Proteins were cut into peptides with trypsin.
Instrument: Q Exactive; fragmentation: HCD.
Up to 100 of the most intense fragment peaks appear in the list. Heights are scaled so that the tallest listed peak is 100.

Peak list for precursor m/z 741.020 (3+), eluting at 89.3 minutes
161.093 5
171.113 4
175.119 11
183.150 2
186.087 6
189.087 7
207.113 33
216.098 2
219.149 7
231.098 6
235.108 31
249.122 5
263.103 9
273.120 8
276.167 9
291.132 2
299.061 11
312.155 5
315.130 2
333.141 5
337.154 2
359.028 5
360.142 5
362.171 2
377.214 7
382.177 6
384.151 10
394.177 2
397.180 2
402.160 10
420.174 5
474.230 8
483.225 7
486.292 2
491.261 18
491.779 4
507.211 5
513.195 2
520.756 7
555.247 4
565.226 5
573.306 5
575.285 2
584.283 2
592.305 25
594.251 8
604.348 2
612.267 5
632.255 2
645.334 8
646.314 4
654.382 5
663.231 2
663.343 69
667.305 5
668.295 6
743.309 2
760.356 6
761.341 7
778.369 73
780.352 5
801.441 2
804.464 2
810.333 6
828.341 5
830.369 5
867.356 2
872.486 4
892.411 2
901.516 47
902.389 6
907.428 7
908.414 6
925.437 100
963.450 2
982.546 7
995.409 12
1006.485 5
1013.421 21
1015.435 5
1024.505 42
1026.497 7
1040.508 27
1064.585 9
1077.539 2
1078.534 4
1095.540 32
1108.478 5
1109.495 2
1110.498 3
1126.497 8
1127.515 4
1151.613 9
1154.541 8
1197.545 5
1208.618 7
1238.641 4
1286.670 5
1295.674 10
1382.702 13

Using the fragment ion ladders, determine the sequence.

The neutral mass of the precursor (m/z 741.020, 3+) is 2220.038 Da.

We read the y series from the C-terminus, starting from water plus a proton (19.018):
y1 175.119: +156.101 = R
y2 276.167: +101.048 = T
y3 377.214: +101.047 = T
y4 491.261: +114.047 = N
y5 592.305: +101.044 = T
y6 663.343: +71.038 = A
y7 778.369: +115.026 = D
y8 925.437: +147.068 = F
y9 1024.505: +99.068 = V
y10 1095.540: +71.035 = A
y11 1208.618: +113.078 = L/I
From the final y ion to the full peptide (MH+): 1012.43 = an unread stretch

Stepping through the b ions from the N-terminus, beginning from a proton (1.007):
b2 235.108: +234.101 = a gap (could be A + Y, or F + S, or H + P, in either order)
b3 382.177: +147.069 = F
b4 483.225: +101.048 = T
b5 612.267: +129.042 = E
b7 828.341: +216.074 = a gap (could be C + L/I, or D + T, or E + S, in either order)
b9 1013.421: +185.080 = a gap (could be A + N, or G + Q, in either order)
b10 1126.497: +113.076 = L/I
b11 1197.545: +71.048 = A

The steps fix [gap 234.101]FTE[gap 216.074][gap 185.080]LAVFDATNTTR, where a mass stands for residues that they leave open. I and L are not distinguished.

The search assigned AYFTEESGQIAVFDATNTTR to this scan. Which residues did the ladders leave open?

AY weighs 234.100, for the gap of 234.101.
ES weighs 216.075, for the gap of 216.074.
GQ weighs 185.080, for the gap of 185.080.
Its calculated mass is 2220.033 Da, and the precursor gives 2220.038.

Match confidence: 0.99
Annotated peaks: {"y8": 925.437, "y7": 778.369, "y6": 663.343, "y9": 1024.505, "a2": 207.113, "y10": 1095.540, "b2": 235.108, "y5": 592.305, "b9": 1013.421, "y4": 491.261, "b9-H2O": 995.409, "y1": 175.119, "internal ESGQ": 402.160, "y2": 276.167, "internal FD": 263.103, "y6-H2O": 645.334, "internal SGQ": 273.120, "y4-NH3": 474.230, "b10": 1126.497, "b5-H2O": 594.251, "y11": 1208.618, "y7-NH3": 761.341, "y3": 377.214, "y8-H2O": 907.428, "b4": 483.225, "internal GQ": 186.087, "y7-H2O": 760.356, "internal TE": 231.098, "b3": 382.177, "b7-H2O": 810.333, "y8-NH3": 908.414, "b5": 612.267, "internal TEE": 360.142, "internal FTEE": 507.211, "b11": 1197.545, "internal FT": 249.122, "y9-H2O": 1006.485, "b7": 828.341, "y6-NH3": 646.314, "internal AV": 171.113, "b8-H2O": 867.356, "internal TN": 216.098, "internal VFD": 362.171, "y10-H2O": 1077.539}